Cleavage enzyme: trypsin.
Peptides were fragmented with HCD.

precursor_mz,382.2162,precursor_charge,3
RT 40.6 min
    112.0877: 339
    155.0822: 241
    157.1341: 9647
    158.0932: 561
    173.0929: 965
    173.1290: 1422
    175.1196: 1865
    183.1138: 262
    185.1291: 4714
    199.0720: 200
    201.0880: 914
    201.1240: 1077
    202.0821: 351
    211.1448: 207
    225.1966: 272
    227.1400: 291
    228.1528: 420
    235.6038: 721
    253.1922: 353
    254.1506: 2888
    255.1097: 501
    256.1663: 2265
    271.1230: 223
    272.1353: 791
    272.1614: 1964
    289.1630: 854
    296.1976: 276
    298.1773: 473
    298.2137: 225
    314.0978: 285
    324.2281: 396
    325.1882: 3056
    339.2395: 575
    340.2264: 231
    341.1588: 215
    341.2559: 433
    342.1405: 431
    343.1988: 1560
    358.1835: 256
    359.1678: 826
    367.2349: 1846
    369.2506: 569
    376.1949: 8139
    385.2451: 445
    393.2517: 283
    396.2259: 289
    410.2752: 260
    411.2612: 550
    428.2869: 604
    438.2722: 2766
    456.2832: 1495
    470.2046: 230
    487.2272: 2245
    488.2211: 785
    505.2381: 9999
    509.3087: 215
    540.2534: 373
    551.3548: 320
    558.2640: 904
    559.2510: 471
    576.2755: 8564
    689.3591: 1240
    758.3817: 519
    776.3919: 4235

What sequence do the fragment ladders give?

The uncharged mass of the precursor at m/z 382.2162 (3+) is 1143.627 Da.

y ladder, starting at 19.018 for water plus a proton, read from the C-terminus:
y1 175.1196: +156.1018 = R
y2 289.1630: +114.0434 = N
y3 376.1949: +87.0319 = S
y4 505.2381: +129.0432 = E
y5 576.2755: +71.0374 = A
y6 689.3591: +113.0836 = L/I
y7 776.3919: +87.0328 = S
From the last y ion to the intact peptide (MH+): 368.24 = a gap, not read here

The b ions, taken from the N-terminus, build up from a proton (1.007):
b2 185.1291: +184.1218 = a gap (could be A + L/I, in either order)
b3 256.1663: +71.0372 = A
b4 369.2506: +113.0843 = L/I
b5 456.2832: +87.0326 = S

From these steps alone: {184.1218}ALSLAESNR. Each L may be isoleucine.

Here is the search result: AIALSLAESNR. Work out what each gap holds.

AI accounts for the 184.1218 gap (calc. 184.121).
The whole peptide comes to 1143.625 Da, against 1143.627 measured.

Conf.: 99%
Explained peaks: 505.2381 y4 | 157.1341 a2 | 576.2755 y5 | 376.1949 y3 | 185.1291 b2 | 776.3919 y7 | 254.1506 int(ALS-H2O) | 438.2722 b5-H2O | 256.1663 b3 | 487.2272 y4-H2O | 272.1614 int(ALS) | 175.1196 y1 | 456.2832 b5 | 173.1290 int(LS-CO) | 689.3591 y6 | 201.1240 int(LS) | 173.0929 int(AE-CO) | 201.0880 int(AE) | 558.2640 y5-H2O | 289.1630 y2 | 359.1678 y3-NH3 | 272.1353 y2-NH3 | 428.2869 a5 | 369.2506 b4 | 158.0932 y1-NH3 | 758.3817 y7-H2O | 559.2510 y5-NH3 | 385.2451 int(IALS) | 341.2559 a4 | 202.0821 int(SN) | 112.0877 imm(R-NH3) | 551.3548 b6-H2O | 183.1138 int(LS-H2O) | 358.1835 y3-H2O | 298.2137 int(IAL)